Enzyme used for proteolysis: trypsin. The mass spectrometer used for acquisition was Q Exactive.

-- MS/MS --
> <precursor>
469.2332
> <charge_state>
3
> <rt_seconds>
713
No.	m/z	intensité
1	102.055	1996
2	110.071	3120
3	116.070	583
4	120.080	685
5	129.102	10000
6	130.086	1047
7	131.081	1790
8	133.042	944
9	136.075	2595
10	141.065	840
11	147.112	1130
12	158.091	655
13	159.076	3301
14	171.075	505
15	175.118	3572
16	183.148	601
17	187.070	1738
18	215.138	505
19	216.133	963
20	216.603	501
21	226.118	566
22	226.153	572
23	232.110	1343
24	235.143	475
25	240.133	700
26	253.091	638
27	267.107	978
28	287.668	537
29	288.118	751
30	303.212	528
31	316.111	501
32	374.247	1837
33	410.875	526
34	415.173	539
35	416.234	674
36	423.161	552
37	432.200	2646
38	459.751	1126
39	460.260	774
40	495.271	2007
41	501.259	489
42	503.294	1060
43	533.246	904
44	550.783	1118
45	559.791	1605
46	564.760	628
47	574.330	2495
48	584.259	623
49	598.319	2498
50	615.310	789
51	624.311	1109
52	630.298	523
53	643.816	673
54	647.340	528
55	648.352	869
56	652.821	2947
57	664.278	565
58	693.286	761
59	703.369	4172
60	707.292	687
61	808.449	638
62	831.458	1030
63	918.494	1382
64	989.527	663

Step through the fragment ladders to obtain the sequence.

Precursor m/z = 469.2332, charge = 3+, neutral mass = 1404.678 Da.

The y ladder begins at 19.018 (water plus a proton) and is read from the C-terminus:
y1 175.118: +156.100 = R
y2 303.212: +128.094 = K
y3 374.247: +71.035 = A
y4 503.294: +129.047 = E
y5 574.330: +71.036 = A
y6 703.369: +129.039 = E
y7 831.458: +128.089 = K
y8 918.494: +87.036 = S
y9 989.527: +71.033 = A
Remaining mass between the last y ion and MH+: 416.16 = an open gap

b series, reading in from the N-terminus, initial value a proton (1.007):
b2 159.076: +158.069 = a mass that would fit A + S, or G + T
b3 288.118: +129.042 = E

Given the precursor mass, the b ion at 288.118 and the y ion at 989.527 break bonds that are 129.05 apart: E

So far the sequence reads [gap 158.069]EEASKEAEAKR, with masses in place of the unread parts.

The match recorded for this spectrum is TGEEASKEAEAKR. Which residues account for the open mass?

158.069: TG, 158.069 by calculation
Total: 1404.684 Da calculated, 1404.678 Da from the precursor.

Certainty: 99%
What each peak is: 703.37 y6; 175.12 y1; 159.08 b2; 652.82 y12^2; 574.33 y5; 495.27 y9^2; 102.06 imm(E); 374.25 y3; 131.08 a2; 187.07 GE internal; 559.79 y10^2; 918.49 y8; 459.75 y8^2; 550.78 y10-H2O^2; 624.31 y11^2; 503.29 y4; 831.46 y7; 216.13 SK internal; 141.07 b2-H2O; 615.31 y11-H2O^2; 288.12 b3; 416.23 y7^2; 643.82 y12-H2O^2; 989.53 y9; 158.09 y1-NH3; 287.67 y5^2; 303.21 y2; 316.11 GEE internal